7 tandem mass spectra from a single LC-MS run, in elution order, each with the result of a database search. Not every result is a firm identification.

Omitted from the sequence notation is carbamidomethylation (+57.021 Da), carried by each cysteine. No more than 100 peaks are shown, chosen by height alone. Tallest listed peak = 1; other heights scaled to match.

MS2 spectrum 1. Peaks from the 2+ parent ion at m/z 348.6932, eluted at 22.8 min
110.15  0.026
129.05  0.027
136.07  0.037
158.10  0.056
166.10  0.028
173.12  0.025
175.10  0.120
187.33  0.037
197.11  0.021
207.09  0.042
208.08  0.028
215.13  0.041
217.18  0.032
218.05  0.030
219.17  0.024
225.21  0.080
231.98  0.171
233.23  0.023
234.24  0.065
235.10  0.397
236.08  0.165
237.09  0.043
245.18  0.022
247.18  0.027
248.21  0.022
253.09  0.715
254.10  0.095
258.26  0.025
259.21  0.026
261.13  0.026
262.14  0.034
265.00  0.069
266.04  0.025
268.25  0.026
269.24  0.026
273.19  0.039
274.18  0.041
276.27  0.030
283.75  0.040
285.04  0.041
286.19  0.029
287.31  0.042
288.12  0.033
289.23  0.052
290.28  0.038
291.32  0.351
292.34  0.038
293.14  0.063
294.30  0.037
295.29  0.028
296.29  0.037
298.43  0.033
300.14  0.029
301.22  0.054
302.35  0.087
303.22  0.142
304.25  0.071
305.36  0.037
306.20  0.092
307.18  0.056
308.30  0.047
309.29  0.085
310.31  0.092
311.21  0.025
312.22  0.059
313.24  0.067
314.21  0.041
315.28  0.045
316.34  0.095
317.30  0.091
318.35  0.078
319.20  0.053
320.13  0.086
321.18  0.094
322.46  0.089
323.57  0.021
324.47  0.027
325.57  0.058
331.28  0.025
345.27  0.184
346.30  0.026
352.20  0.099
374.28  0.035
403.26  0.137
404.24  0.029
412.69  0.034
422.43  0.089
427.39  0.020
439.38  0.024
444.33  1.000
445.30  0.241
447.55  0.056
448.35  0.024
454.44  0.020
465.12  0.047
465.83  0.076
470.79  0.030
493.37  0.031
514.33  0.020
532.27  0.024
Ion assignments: no assignments
Possible peptides: no reliable match

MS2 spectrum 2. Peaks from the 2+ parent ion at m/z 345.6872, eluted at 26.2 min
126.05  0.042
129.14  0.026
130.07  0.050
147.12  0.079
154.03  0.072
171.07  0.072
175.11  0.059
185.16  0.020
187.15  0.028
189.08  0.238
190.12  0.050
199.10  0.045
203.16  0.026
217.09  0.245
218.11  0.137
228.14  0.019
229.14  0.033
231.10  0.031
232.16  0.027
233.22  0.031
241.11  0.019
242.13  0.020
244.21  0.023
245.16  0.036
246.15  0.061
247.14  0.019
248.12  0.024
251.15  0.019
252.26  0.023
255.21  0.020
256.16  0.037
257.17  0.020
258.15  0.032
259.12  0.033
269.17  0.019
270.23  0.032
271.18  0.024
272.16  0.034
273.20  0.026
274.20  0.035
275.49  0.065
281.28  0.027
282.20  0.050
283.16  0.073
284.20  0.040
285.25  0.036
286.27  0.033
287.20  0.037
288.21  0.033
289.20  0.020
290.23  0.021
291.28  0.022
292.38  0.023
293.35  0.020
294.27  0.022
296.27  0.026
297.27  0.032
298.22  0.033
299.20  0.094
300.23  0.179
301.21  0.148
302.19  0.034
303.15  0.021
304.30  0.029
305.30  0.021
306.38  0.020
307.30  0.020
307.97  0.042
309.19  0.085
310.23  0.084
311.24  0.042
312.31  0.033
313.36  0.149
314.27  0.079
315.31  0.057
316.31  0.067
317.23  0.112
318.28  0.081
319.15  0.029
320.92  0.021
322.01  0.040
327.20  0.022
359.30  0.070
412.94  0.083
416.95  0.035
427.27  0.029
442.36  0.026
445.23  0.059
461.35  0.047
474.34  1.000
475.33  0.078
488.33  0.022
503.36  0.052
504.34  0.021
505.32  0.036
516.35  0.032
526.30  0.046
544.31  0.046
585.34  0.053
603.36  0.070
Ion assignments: no assignments
Possible peptides: unknown

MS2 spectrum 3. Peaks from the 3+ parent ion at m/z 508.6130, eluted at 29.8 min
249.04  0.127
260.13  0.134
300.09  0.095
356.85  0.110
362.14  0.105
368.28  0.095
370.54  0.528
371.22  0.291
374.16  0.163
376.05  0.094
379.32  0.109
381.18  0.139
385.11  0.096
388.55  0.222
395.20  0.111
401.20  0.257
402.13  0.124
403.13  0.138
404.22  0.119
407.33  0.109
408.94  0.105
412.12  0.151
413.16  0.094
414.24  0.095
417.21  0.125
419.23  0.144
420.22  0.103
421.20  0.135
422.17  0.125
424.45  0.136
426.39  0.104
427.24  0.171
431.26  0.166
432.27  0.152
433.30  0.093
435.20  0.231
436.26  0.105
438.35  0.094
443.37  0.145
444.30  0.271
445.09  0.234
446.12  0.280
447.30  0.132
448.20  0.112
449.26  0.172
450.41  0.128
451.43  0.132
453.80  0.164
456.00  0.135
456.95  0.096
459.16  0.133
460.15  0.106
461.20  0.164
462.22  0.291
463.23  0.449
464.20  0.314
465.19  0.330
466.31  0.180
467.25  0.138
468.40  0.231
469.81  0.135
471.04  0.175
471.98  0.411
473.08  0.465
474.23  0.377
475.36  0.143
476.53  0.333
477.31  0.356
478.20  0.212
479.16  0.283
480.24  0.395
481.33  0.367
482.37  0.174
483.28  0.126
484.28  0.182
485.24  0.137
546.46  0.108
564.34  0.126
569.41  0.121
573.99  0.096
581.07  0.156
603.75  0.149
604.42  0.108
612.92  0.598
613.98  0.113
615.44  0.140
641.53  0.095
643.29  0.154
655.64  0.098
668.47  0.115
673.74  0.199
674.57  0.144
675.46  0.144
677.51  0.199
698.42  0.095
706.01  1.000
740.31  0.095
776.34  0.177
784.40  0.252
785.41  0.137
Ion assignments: no assignments
Possible peptides: none found

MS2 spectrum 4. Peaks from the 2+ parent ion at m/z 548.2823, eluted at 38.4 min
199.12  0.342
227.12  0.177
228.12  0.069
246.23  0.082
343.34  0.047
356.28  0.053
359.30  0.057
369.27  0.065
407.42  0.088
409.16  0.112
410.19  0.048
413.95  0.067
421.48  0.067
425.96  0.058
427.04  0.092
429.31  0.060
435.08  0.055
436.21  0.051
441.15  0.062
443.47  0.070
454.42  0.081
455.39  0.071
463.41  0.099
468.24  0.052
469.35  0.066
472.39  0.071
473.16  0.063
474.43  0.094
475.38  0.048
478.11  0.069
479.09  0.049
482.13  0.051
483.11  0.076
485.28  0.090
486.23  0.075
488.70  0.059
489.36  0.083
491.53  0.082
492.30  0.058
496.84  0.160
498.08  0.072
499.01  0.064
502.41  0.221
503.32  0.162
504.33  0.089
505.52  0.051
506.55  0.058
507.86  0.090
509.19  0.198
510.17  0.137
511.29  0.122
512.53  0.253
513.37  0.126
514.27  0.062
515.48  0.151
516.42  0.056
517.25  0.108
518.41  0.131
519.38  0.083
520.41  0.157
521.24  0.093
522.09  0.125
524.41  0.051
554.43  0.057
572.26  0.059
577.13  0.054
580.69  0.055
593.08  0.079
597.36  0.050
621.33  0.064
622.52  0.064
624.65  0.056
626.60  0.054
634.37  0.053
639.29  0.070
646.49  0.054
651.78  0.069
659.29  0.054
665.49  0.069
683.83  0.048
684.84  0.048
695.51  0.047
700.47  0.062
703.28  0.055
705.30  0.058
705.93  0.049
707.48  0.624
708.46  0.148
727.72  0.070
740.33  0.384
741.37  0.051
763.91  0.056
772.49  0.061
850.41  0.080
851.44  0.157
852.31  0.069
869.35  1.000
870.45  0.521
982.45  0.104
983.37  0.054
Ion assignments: y2 (246.23) | y5 (639.29) | y6 (740.33) | y7 (869.35) | y8 (982.45) | b2 (227.12) | b3 (356.28) | b5 (572.26) | b7 (850.41) | y5-H2O (621.33) | y7-H2O (851.44) | a2 (199.12) | y6 iso1 (741.37) | y7 iso1 (870.45) | y8 iso1 (983.37)
Possible peptides:
1) IIETDYDVK (very likely, 90%)
Mass error: +0.4 ppm | Bonds covered: 6 of 8 | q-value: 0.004 | Organism: Trypanosoma cruzi | Stretches of unproven order: Y6-D7, V8-K9

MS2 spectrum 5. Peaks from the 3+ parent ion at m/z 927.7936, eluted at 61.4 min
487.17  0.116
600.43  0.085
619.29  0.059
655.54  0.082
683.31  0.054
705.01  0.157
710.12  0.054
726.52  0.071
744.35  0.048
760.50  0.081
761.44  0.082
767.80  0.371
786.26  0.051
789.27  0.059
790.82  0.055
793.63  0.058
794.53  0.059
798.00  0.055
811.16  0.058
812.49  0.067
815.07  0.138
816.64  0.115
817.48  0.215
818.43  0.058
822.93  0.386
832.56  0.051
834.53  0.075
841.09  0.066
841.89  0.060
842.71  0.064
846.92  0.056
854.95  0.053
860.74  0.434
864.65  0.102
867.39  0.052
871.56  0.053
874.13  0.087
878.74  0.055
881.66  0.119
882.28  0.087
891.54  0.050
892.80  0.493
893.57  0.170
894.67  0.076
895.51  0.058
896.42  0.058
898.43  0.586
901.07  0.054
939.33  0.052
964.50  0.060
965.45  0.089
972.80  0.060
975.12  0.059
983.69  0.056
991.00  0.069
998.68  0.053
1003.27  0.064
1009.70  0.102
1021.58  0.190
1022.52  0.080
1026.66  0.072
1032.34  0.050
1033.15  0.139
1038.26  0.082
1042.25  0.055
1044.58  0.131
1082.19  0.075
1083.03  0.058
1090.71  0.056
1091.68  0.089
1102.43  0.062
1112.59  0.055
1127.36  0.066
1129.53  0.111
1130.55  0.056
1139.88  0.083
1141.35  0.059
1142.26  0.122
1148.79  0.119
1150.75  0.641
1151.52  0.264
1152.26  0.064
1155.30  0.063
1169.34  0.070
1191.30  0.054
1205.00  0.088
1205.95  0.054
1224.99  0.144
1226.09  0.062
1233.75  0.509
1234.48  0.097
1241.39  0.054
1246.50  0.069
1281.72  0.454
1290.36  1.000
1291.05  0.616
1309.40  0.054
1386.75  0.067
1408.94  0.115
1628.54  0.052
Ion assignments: b6 (619.29) | b13++ (683.31) | b17++ (898.43) | b19++ (991.00) | b20++ (1026.66) | b22++ (1148.79) | b23++ (1205.00) | b24++ (1233.75) | b25++ (1290.36)
Possible peptides:
1) AGEVYVVPNHEAVNTTNNAAEDLGLIA (toss-up, 45%)
2) AGEVYVVPNHEAVNTTNNAAEDIGLIA (toss-up, 45%)

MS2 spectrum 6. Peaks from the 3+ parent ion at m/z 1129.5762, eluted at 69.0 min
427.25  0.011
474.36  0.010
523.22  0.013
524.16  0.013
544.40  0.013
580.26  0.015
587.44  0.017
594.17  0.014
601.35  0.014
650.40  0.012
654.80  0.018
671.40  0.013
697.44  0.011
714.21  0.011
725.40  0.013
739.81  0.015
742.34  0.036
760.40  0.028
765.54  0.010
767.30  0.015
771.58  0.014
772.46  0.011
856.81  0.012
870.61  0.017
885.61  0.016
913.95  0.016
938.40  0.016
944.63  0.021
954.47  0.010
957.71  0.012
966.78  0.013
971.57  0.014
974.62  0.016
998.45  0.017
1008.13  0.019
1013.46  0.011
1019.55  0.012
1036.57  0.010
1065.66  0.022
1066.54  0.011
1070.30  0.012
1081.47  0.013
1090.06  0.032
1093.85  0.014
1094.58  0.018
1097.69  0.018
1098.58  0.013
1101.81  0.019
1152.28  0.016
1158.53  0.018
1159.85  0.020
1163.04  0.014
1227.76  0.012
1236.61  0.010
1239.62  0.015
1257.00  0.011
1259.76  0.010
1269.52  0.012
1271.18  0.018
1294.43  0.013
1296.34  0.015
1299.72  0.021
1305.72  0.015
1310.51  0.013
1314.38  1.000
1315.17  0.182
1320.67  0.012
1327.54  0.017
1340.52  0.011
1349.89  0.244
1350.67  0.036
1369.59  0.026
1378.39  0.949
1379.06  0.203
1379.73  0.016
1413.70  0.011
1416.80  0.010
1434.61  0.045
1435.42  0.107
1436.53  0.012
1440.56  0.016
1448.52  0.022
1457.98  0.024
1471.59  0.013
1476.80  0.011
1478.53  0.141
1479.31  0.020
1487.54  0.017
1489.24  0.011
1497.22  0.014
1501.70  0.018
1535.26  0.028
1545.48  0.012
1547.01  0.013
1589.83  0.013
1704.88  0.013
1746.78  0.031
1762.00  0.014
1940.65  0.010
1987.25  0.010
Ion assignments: y11 (1159.85) | y21++ (1065.66) | y26++ (1314.38) | y27++ (1349.89) | y28++ (1378.39) | y29++ (1434.61) | y30++ (1478.53) | y31++ (1535.26) | b8 (760.40) | b30++ (1457.98) | b8-H2O (742.34)
Possible peptides:
1) ASCLSLGAPTAEVVVADLSTVEGTDKVGDALQGR (very likely, 90%)
Mass error: +1.0 ppm | Bonds covered: 9 of 33 | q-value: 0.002 | Organism: Trypanosoma cruzi | Stretches of unproven order: A1-C3, P9-V13, V14-G23, T24-A30, L31-R34

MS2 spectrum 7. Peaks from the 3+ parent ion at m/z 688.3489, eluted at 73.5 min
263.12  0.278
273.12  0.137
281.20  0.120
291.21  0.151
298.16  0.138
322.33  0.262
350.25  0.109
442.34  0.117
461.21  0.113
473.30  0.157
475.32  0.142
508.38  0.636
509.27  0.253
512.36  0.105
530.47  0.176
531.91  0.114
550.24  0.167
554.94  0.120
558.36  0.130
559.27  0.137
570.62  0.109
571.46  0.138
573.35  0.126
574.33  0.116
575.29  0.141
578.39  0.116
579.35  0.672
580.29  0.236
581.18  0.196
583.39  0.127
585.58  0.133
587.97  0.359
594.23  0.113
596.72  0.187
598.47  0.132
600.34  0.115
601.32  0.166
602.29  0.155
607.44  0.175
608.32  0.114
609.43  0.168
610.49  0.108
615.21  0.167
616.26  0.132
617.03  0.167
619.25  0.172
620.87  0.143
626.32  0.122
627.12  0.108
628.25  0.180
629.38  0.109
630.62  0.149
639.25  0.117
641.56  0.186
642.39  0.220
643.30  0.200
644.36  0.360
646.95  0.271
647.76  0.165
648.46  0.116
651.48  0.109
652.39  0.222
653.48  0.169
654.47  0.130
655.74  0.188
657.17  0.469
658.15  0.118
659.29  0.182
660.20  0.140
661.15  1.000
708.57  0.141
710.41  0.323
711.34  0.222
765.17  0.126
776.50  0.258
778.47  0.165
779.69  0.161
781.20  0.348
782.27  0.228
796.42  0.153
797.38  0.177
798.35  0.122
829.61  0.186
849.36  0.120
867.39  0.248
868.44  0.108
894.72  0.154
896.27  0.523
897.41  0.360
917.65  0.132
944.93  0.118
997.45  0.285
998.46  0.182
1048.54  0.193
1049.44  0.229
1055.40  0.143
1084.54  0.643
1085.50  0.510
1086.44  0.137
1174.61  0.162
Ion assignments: no assignments
Possible peptides: unidentified

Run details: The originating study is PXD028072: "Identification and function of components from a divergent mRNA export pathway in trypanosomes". Sample from Trypanosoma cruzi Dm28c. Conditions of this sample: strain: Dm28c; genotype: wild type. Protein cleavage by trypsin. The instrument in this experiment was LTQ Orbitrap XL ETD. Expect fragment mass errors of up to 0.5 m/z.